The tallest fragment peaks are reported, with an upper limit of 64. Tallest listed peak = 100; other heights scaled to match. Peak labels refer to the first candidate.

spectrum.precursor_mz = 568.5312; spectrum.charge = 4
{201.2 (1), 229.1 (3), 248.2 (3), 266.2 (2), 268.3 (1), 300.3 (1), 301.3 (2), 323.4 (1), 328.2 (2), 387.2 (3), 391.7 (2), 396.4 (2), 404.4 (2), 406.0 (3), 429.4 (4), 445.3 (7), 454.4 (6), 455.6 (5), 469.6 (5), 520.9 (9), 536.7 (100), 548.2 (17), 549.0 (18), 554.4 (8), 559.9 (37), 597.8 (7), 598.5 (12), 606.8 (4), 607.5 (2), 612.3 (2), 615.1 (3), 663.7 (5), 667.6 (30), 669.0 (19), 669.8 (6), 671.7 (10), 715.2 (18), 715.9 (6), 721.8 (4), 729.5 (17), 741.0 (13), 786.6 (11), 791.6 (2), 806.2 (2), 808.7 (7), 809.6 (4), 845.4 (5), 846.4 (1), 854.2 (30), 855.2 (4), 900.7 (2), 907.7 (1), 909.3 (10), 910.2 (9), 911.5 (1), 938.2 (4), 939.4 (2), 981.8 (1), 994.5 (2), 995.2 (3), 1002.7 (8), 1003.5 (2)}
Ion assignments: 454.4 (y3+ +WLK(+8)), 554.4 (y8++), 667.6 (y10++ +PE), 741.0 (y11++ +F), 854.2 (y13++ +PE), 715.2 (y16+++ +HYK(+8)), 429.4 (b4+), 520.9 (b13+++), 909.3 (b15++ +EE), 1002.7 (b16++ +W), 669.0 (b16+++), 248.2 (b3-H2O+), 548.2 (b5-NH3+)
Suggested sequence: GAHYK(+8)PEFPER(+10)NDEEWLK(+8)
Probability: 0.99
Next best: none close
Calculated monoisotopic mass: 2270.0966 Da | Precursor mass error: -0.4 ppm | Intensity explained: 34% | Source protein: succinate dehydrogenase (sdhA, A0A0H3K851) | Location: 530-547 | Organism: Staphylococcus aureus | Measured neutral mass: 2270.096 Da

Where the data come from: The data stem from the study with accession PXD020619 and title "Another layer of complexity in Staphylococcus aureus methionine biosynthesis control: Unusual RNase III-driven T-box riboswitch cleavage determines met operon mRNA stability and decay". Sample species: Staphylococcus aureus subsp. aureus str. Newman. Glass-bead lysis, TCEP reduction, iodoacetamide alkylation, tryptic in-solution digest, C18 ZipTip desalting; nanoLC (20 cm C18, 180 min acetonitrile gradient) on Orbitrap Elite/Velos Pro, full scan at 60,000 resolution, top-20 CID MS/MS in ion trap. Recorded for this sample: strain: Newman; material: cells; medium: chemically defined medium without methionine; treatment: methionine addition after methionine deprivation; dose: 10 mM methionine. Digestion: trypsin. Low-resolution MS/MS; allow 0.5 m/z on fragment masses.